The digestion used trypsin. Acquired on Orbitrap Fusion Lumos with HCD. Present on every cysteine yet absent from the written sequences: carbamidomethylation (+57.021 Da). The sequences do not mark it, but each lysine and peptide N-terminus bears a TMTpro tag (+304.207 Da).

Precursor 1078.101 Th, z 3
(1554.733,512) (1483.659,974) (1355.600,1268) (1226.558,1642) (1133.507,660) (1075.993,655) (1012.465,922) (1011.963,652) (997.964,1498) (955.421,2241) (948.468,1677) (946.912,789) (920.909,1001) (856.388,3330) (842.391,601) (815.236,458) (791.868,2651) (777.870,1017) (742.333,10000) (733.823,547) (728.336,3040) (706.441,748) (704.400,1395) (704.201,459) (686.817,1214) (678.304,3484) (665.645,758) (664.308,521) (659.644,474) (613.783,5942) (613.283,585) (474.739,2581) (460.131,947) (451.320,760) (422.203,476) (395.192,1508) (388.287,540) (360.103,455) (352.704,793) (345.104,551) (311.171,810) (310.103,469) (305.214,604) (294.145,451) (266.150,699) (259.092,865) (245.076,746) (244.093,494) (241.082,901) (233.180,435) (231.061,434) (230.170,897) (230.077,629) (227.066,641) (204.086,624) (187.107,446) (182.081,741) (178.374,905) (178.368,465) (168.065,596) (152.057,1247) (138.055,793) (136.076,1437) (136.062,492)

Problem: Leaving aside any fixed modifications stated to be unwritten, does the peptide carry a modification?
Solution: Yes, this peptide has phosphorylation on S13.

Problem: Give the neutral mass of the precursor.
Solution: That works out to 3231.281 Da: (m/z − 1.00728) × 3.

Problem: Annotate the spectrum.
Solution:
136.076  Imm-Y
182.081  y1
227.066  int(DE-H2O)
230.077  int(DN)
231.061  int(DD)
241.082  int(EE-H2O)
244.093  int(QD)
245.076  int(DE)
259.092  int(EE)
305.214  intact tag
345.104  int(DDN)
352.704  b3++
360.103  int(DED)
460.131  int(DDND)
474.739  b5++
613.783  b7++
678.304  b8++
704.400  b3
733.823  b9-NH3++
742.333  b9++
791.868  b10++
856.388  b11++
920.909  b12++
948.468  b5
955.421  b13-H3PO4++
1011.963  b14-H3PO4++
1012.465  b14-H3PO4++ iso1
1075.993  b15-H3PO4++
1133.507  b16-H3PO4++
1226.558  b7
1355.600  b8
1483.659  b9

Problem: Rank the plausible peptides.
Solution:
* RQDEDYDEQVEES(ph)LQDEDDNDVY - 0.99

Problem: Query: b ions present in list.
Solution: b3, b5, b7, b8, b9, b10, b11 and b12.

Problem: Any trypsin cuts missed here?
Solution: No cut occurred after R1, so the count is 1.

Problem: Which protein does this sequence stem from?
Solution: Importin-5 (Ipo5, Q8BKC5), residues 815 to 837.